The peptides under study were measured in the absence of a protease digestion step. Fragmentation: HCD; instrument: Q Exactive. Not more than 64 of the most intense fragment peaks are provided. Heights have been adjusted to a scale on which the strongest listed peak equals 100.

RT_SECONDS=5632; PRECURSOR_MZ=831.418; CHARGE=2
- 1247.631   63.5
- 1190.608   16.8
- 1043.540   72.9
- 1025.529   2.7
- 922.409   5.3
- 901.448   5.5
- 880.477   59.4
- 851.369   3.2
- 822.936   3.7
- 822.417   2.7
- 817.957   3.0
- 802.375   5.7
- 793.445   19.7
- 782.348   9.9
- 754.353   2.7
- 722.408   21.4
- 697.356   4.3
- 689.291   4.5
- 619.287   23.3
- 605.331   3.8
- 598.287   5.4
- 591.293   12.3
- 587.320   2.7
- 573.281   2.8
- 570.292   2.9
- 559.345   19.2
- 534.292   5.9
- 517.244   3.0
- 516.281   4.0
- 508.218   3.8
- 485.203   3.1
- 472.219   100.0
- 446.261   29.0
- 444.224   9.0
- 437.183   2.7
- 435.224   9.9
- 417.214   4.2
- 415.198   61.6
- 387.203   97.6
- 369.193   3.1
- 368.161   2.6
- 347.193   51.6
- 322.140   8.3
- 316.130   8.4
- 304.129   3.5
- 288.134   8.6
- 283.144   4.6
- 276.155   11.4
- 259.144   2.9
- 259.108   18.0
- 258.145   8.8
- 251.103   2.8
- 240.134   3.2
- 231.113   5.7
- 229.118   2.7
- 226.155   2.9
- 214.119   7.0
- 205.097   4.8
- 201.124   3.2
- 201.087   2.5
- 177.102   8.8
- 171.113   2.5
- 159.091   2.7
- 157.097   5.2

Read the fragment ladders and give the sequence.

The precursor at m/z 831.418 with charge 2+ has a neutral mass of 1660.821 Da.

In the y series, reading runs from the C-terminus and begins at water plus a proton (19.018):
y2 276.155: +257.137 = tentatively E + K, or R + T, order unknown
y3 347.193: +71.038 = A
y4 446.261: +99.068 = V
y5 559.345: +113.084 = L/I
y6 722.408: +163.063 = Y
y7 793.445: +71.037 = A
y8 880.477: +87.032 = S
y9 1043.540: +163.063 = Y
y10 1190.608: +147.068 = F
y11 1247.631: +57.023 = G
Going from the last y ion to the whole peptide (MH+): 414.20 = a stretch that the mass alone does not identify

b fragments, read from the N-terminus, starting with one proton (1.007):
b2 259.108: +258.101 = a gap consistent with E + E
b3 316.130: +57.022 = G
b4 415.198: +99.068 = V
b5 472.219: +57.021 = G
b6 619.287: +147.068 = F
b7 782.348: +163.061 = Y

The steps fix (258.101 Da)GVGFYSAYLVA(257.137 Da), where a mass stands for residues that they leave open. Leu and Ile weigh the same, so both are written L.

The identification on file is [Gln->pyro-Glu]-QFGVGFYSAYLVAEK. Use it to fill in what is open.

[Gln->pyro-Glu]-QF accounts for the 258.101 gap (calc. 258.100).
EK accounts for the 257.137 gap (calc. 257.138).
Whole peptide: calculated 1660.814 Da, measured 1660.821.

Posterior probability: 0.90
Fragment ions: 472.219 -> b5 | 387.203 -> a4 | 1043.540 -> y9 | 1247.631 -> y11 | 415.198 -> b4 | 880.477 -> y8 | 347.193 -> y3 | 446.261 -> y4 | 619.287 -> b6 | 722.408 -> y6 | 793.445 -> y7 | 559.345 -> y5 | 259.108 -> b2 | 1190.608 -> y10 | 591.293 -> a6 | 276.155 -> y2 | 435.224 -> internal SAYL | 782.348 -> b7 | 444.224 -> a5 | 177.102 -> internal FG-28 | 258.145 -> y2-18 | 288.134 -> a3 | 316.130 -> b3 | 322.140 -> internal YSA | 214.119 -> internal GVG | 231.113 -> a2 | 922.409 -> b9-18 | 157.097 -> internal GV | 205.097 -> internal FG | 304.129 -> internal YSA-18 | 851.369 -> b8-18 | 485.203 -> internal YSAY | 251.103 -> internal YS | 754.353 -> a7 | 1025.529 -> y9-18 | 368.161 -> internal GFY | 171.113 -> internal VA | 201.087 -> internal AE